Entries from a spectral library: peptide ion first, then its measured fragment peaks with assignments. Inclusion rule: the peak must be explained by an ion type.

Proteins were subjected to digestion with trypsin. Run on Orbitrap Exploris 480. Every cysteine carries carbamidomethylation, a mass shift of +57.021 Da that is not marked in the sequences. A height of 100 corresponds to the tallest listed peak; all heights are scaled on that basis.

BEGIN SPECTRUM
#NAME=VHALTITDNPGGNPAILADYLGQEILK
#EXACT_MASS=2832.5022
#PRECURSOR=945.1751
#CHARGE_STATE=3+
ProductMz & I(rel) & ion \\
1869.011 & 8 & y18 \\
1571.821 & 12 & b16 \\
1554.781 & 9 & b16-NH3 \\
1543.872 & 33 & y14 \\
1458.731 & 34 & b15 \\
1446.816 & 7 & y13 \\
1441.713 & 22 & b15-NH3 \\
1387.692 & 18 & b14 \\
1375.784 & 31 & y12 \\
1370.677 & 9 & b14-NH3 \\
1290.644 & 100 & b13 \\
1273.618 & 38 & b13-NH3 \\
1262.698 & 80 & y11 \\
1262.644 & 5 & a13 \\
1176.601 & 18 & b12 \\
1159.582 & 5 & b12-NH3 \\
1149.615 & 89 & y10 \\
1119.579 & 9 & b11 \\
1078.578 & 54 & y9 \\
965.503 & 55 & b9 \\
963.551 & 28 & y8 \\
851.462 & 16 & b8 \\
800.487 & 20 & y7 \\
736.436 & 5 & b7 \\
687.403 & 46 & y6 \\
635.387 & 16 & b6 \\
630.383 & 6 & y5 \\
617.376 & 14 & b6-H2O \\
581.330 & 5 & int(PAILAD) \\
522.304 & 9 & b5 \\
504.292 & 8 & b5-H2O \\
502.324 & 9 & y4 \\
428.214 & 6 & int(LGQE) \\
421.256 & 8 & b4 \\
373.281 & 6 & y3 \\
326.146 & 22 & int(NPGG) \\
315.131 & 5 & int(GQE) \\
308.172 & 12 & b3 \\
282.181 & 13 & int(PAI) \\
260.197 & 7 & y2 \\
237.135 & 10 & b2 \\
212.103 & 5 & int(NP) \\
185.128 & 5 & int(AL) \\
169.097 & 15 & int(PA) \\
157.133 & 5 & int(AL-CO) \\
147.113 & 8 & y1 \\
141.102 & 6 & int(PA-CO) \\
136.075 & 8 & imm Y \\
END SPECTRUM
Est. probability: 0.99

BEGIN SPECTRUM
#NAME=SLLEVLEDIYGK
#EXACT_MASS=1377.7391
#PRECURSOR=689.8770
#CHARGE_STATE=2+
ProductMz & I(rel) & ion \\
1178.631 & 26 & y10 \\
1065.546 & 81 & y9 \\
1047.531 & 19 & y9-H2O \\
936.503 & 96 & y8 \\
837.434 & 100 & y7 \\
724.349 & 50 & y6 \\
706.335 & 6 & y6-H2O \\
595.308 & 34 & y5 \\
542.318 & 12 & b5 \\
524.309 & 5 & b5-H2O \\
521.225 & 6 & int(EDIY) \\
480.282 & 26 & y4 \\
471.245 & 14 & int(EVLE) \\
457.229 & 14 & int(VLED) \\
443.248 & 28 & b4 \\
425.241 & 6 & b4-H2O \\
415.255 & 6 & a4 \\
367.198 & 54 & y3 \\
358.161 & 23 & int(LED) \\
356.219 & 5 & int(LLE) \\
342.202 & 12 & int(LEV) \\
324.192 & 8 & int(LEV-H2O) \\
314.207 & 24 & b3 \\
296.197 & 8 & b3-H2O \\
245.078 & 4 & int(ED) \\
243.134 & 50 & int(LE) \\
229.119 & 6 & int(EV) \\
227.176 & 7 & int(LL) \\
215.139 & 17 & int(LE-CO) \\
213.160 & 7 & int(VL) \\
204.134 & 21 & y2 \\
201.123 & 83 & b2 \\
199.181 & 5 & int(LL-CO) \\
185.165 & 5 & int(VL-CO) \\
183.113 & 4 & b2-H2O \\
173.128 & 100 & a2 \\
147.113 & 5 & y1 \\
136.076 & 15 & imm Y \\
129.102 & 10 & y1-H2O \\
END SPECTRUM
Est. probability: 0.99

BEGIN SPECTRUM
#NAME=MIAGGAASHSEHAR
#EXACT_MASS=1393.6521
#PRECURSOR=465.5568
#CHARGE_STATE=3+
ProductMz & I(rel) & ion \\
1263.618 & 10 & y13 \\
1150.534 & 100 & y12 \\
1132.522 & 16 & y12-H2O \\
1079.499 & 55 & y11 \\
1061.487 & 8 & y11-H2O \\
1022.475 & 22 & y10 \\
1004.464 & 3 & y10-H2O \\
965.456 & 15 & y9 \\
947.443 & 2 & y9-H2O \\
894.417 & 36 & y8 \\
877.398 & 2 & y8-NH3 \\
876.408 & 3 & y8-H2O \\
823.380 & 50 & y7 \\
806.360 & 3 & y7-NH3 \\
805.367 & 3 & y7-H2O \\
736.348 & 41 & y6 \\
719.326 & 1 & y6-NH3 \\
718.338 & 3 & y6-H2O \\
599.289 & 30 & y5 \\
582.265 & 1 & y5-NH3 \\
581.276 & 1 & y5-H2O \\
567.263 & 1 & y12-NH3 2+ \\
403.188 & 2 & y7-H2O 2+ \\
383.215 & 7 & y3 \\
257.125 & 8 & int(AGGA) \\
246.156 & 3 & y2 \\
245.132 & 10 & b2 \\
229.130 & 6 & y2-NH3 \\
225.098 & 2 & int(SH) \\
217.137 & 71 & a2 \\
186.087 & 10 & int(AGG) \\
185.129 & 1 & int(IA) \\
175.119 & 6 & y1 \\
158.092 & 1 & y1-NH3 \\
157.134 & 2 & int(IA-CO) \\
129.066 & 1 & int(AG) \\
110.071 & 4 & imm H \\
END SPECTRUM
Est. probability: 0.99

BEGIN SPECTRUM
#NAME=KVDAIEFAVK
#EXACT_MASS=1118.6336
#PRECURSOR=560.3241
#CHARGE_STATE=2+
ProductMz & I(rel) & ion \\
991.546 & 56 & y9 \\
973.536 & 5 & b9 \\
892.477 & 91 & y8 \\
874.466 & 27 & b8 \\
857.436 & 8 & b8-NH3 \\
846.469 & 5 & a8 \\
803.429 & 16 & b7 \\
777.450 & 21 & y7 \\
759.436 & 9 & y7-H2O \\
706.413 & 12 & y6 \\
656.362 & 14 & b6 \\
593.329 & 14 & y5 \\
527.318 & 5 & b5 \\
499.323 & 4 & a5 \\
464.287 & 19 & y4 \\
429.197 & 9 & int(DAIE) \\
348.155 & 5 & int(EFA) \\
343.197 & 4 & b3 \\
317.219 & 10 & y3 \\
300.156 & 8 & int(DAI) \\
246.182 & 12 & y2 \\
210.160 & 4 & b2-H2O \\
147.113 & 25 & y1 \\
130.086 & 16 & y1-NH3 \\
129.102 & 100 & y1-H2O \\
120.081 & 42 & imm F \\
END SPECTRUM
Est. probability: 0.99

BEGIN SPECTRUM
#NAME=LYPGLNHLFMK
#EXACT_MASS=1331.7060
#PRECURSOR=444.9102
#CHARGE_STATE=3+
ProductMz & I(rel) & ion \\
1056.557 & 86 & y9 \\
1039.533 & 5 & y9-NH3 \\
959.513 & 61 & y8 \\
902.490 & 6 & y7 \\
789.407 & 24 & y6 \\
675.362 & 9 & y5 \\
632.351 & 30 & int(PGLNHL) \\
538.306 & 10 & y4 \\
519.268 & 29 & int(PGLNH) \\
512.261 & 4 & int(NHLF) \\
425.221 & 14 & y3 \\
382.209 & 4 & int(PGLN) \\
365.194 & 6 & int(LNH) \\
277.155 & 7 & b2 \\
252.109 & 5 & int(NH) \\
249.160 & 66 & a2 \\
155.081 & 16 & int(PG) \\
147.113 & 27 & y1 \\
136.076 & 100 & imm Y \\
130.086 & 16 & y1-NH3 \\
129.102 & 26 & y1-H2O \\
120.081 & 34 & imm F \\
110.071 & 10 & imm H \\
END SPECTRUM
Est. probability: 0.99

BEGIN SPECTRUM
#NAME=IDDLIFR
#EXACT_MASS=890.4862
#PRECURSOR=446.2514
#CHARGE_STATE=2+
ProductMz & I(rel) & ion \\
778.408 & 44 & y6 \\
663.381 & 21 & y5 \\
548.355 & 16 & y4 \\
435.271 & 6 & y3 \\
229.118 & 10 & b2 \\
201.123 & 79 & a2 \\
175.119 & 31 & y1 \\
120.081 & 100 & imm F \\
END SPECTRUM
Est. probability: 0.99